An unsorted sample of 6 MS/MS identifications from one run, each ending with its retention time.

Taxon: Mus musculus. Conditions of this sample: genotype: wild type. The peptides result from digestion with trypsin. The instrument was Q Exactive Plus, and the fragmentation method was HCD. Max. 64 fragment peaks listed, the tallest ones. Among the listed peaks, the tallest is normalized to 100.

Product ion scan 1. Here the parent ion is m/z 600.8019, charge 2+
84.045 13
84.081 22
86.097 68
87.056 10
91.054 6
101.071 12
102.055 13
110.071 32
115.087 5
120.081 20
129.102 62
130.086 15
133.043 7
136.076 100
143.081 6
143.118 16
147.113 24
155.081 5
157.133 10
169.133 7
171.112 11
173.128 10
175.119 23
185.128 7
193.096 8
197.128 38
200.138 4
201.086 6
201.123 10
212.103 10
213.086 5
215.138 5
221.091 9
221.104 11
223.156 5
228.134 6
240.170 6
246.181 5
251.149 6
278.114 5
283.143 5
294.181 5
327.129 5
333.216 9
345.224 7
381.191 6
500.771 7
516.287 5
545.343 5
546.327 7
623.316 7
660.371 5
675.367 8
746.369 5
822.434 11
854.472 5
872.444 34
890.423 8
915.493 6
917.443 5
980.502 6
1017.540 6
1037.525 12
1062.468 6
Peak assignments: 147.113 is y1 +K; 246.181 is y2 +V; 333.216 is y3 +S; 546.327 is y5 +NV; 675.367 is y6 +Q[+0.9840]; 822.434 is y7 +F; 980.502 is y9 +GT; 1037.525 is y10 +G; 221.091 is b2 +YG; 278.114 is b3 +G; 129.102 is y1-H2O; 130.086 is y1-NH3; 193.096 is a2; 84.081 is imm(K-NH3); 87.056 is imm(N); 120.081 is imm(F); 136.076 is imm(Y)
Best candidate: YGGTFQ[+0.9840]NVSVK (0.90) or YGGTFQN[+0.9840]VSVK (0.10)
Retention time: 66.8 min

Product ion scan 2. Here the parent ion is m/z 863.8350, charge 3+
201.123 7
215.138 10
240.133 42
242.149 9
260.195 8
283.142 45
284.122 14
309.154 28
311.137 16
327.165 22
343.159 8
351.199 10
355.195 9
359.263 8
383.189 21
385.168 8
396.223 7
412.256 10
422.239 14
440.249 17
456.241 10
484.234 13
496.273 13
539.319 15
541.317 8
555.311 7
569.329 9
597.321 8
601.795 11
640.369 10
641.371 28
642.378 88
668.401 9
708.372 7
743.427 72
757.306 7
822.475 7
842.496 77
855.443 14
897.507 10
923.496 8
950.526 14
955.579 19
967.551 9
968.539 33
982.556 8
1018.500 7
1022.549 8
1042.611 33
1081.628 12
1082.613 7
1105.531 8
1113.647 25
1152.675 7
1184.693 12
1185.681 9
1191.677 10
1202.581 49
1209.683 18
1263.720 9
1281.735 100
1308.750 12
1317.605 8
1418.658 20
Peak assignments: 260.195 is y2 +IK; 359.263 is y3 +V; 642.378 is y6 +PAD; 743.427 is y7 +T; 842.496 is y8 +V; 955.579 is y9 +L; 1042.611 is y10 +S; 1113.647 is y11 +A; 1184.693 is y12 +A; 1281.735 is y13 +P; 641.371 is y13++; 555.311 is b6; 668.401 is b7 +L; 897.507 is b10 +TAG; 968.539 is b11 +A; 1081.628 is b12 +L; 1209.683 is b14 +AG; 1308.750 is b15 +V; 1263.720 is y13-H2O; 822.475 is b9-H2O; 950.526 is b11-H2O; 1191.677 is b14-H2O; 201.123 is int(SL); 215.138 is int(LT); 240.133 is int(PAA); 242.149 is int(GAL); 284.122 is int(PAD); 327.165 is int(PAAS); 343.159 is int(GGIN[+0.9840]); 383.189 is int(PADV); 385.168 is int(TPAD); 440.249 is int(PAASL); 496.273 is int(PADVI); 539.319 is int(PAASLV)
Best candidate: VGGIN[+0.9840]LLTAGALAGVPAASLVTPADVIK (0.90)
Retention time: 162.9 min

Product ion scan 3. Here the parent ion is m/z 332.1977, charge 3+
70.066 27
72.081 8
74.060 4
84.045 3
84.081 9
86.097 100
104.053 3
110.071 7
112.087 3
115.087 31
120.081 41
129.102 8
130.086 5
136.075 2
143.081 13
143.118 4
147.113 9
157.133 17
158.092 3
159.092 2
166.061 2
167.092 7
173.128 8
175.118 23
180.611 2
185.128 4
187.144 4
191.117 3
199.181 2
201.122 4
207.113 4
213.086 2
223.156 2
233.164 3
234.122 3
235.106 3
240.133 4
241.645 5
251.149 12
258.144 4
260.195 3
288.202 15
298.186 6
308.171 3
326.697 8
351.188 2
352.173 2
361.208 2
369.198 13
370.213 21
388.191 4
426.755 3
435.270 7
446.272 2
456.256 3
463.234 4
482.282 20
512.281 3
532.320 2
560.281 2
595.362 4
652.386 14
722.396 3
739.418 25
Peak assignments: 175.118 is y1 +R; 369.198 is y2 +H[+57.0215]; 482.282 is y3 +L; 241.645 is y3++; 595.362 is y4 +L; 298.186 is y4++; 652.386 is y5 +G; 326.697 is y5++; 739.418 is y6 +S; 370.213 is y6++; 426.755 is y7++ +L; 143.081 is b2 +AA; 158.092 is y1-NH3; 351.188 is y2-H2O; 352.173 is y2-NH3; 722.396 is y6-NH3; 361.208 is y6-H2O++; 115.087 is a2; 157.133 is int(AL-CO); 173.128 is int(LS-CO); 185.128 is int(AL); 201.122 is int(LS); 240.133 is int(LSG-H2O); 258.144 is int(LSG); 308.171 is int(LH[+57.0215]); 86.097 is imm(L/I); 110.071 is imm(H); 112.087 is imm(R-NH3)
Best candidate: AALSGLLH[+57.0215]R (0.90)
Retention time: 68.4 min

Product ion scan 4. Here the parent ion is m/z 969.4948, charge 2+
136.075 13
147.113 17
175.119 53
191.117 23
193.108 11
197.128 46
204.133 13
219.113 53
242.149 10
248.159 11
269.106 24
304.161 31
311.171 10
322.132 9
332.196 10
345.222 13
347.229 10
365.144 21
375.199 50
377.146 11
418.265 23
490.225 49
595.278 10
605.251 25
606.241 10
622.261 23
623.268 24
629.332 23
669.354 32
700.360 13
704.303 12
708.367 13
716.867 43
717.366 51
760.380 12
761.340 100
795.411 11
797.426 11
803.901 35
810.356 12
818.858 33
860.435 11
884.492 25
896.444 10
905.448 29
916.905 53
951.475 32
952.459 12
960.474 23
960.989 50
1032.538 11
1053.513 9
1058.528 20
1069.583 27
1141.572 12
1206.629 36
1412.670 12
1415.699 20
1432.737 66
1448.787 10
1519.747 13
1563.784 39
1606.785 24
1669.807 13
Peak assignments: 147.113 is y1 +K; 204.133 is y2 +G; 375.199 is y4 +GN; 490.225 is y5 +N[+0.9840]; 700.360 is y7 +PI; 1069.583 is y10 +VNR; 1206.629 is y11 +H; 1432.737 is y13 +PE; 716.867 is y13++; 1519.747 is y14 +S; 760.380 is y14++; 1606.785 is y15 +S; 803.901 is y15++; 860.435 is y16++ +L; 219.113 is b2 +AF; 332.196 is b3 +L; 1448.787 is b13; 1563.784 is b14 +N[+0.9840]; 896.444 is b17++ +GNG; 1415.699 is y13-NH3; 708.367 is y13-NH3++; 191.117 is a2; 960.474 is prec-H2O++; 960.989 is prec-NH3++; 717.366 is y13++ isotope
Best candidate: AFLSSPEHVNRPIN[+0.9840]GNGK (0.99)
Retention time: 62.4 min

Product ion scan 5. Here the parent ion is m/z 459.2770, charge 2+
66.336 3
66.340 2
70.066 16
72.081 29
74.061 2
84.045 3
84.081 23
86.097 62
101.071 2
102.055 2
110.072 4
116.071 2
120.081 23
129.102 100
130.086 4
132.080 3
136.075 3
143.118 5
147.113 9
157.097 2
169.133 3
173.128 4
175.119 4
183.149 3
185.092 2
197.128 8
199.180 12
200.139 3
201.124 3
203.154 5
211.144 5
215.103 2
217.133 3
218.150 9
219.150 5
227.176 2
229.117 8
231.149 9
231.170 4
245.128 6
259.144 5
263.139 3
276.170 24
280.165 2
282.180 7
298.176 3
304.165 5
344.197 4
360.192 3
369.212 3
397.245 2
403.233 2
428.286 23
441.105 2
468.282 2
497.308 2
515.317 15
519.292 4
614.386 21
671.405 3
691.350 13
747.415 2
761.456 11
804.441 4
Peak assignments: 147.113 is y1 +K; 218.150 is y2 +A; 428.286 is y4 +PL; 515.317 is y5 +S; 614.386 is y6 +V; 761.456 is y7 +F; 157.097 is b1 +[+57.0215]-V; 304.165 is b2 +F; 403.233 is b3 +V; 130.086 is y1-NH3; 200.139 is y2-H2O; 201.124 is y2-NH3; 497.308 is y5-H2O; 129.102 is a1; 276.170 is a2; 183.149 is int(PL-CO); 185.092 is int(SP); 211.144 is int(PL); 280.165 is int(SPL-H2O); 282.180 is int(PLA); 298.176 is int(SPL); 369.212 is int(SPLA); 397.245 is int(VSPL); 70.066 is imm(P); 72.081 is imm(V); 84.081 is imm(K-NH3); 86.097 is imm(L/I); 120.081 is imm(F)
Best candidate: [+57.0215]-VFVSPLAK (0.90)
Retention time: 74.6 min

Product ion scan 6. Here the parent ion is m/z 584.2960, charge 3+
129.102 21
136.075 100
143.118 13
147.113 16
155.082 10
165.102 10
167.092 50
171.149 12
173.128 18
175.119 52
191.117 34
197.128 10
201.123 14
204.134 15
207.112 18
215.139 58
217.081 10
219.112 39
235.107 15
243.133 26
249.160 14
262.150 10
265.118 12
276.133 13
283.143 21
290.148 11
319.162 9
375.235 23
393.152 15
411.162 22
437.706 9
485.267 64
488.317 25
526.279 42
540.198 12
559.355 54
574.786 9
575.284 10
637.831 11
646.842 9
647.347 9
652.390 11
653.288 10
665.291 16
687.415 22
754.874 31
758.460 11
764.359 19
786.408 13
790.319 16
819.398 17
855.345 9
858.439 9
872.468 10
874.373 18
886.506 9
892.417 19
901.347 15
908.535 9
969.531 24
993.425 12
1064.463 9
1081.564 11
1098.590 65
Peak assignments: 175.119 is y1 +R; 262.150 is y2 +S; 375.235 is y3 +L; 488.317 is y4 +I; 559.355 is y5 +A; 687.415 is y6 +Q; 886.506 is y8 +QA; 1098.590 is y10 +PD; 646.842 is y11++ +H[+57.0215]; 754.874 is y13++ +SE; 819.398 is y14++ +E; 243.133 is b2 +LE; 653.288 is b5 +SEH[+57.0215]; 993.425 is b8 +PDQ; 1064.463 is b9 +A; 1081.564 is y10-NH3; 637.831 is y11-H2O++; 215.139 is a2; 393.152 is int(SEH[+57.0215]-H2O); 411.162 is int(SEH[+57.0215]); 647.347 is y11++ isotope
Best candidate: LESEH[+57.0215]PDQAQAILSR (0.90)
Retention time: 61.5 min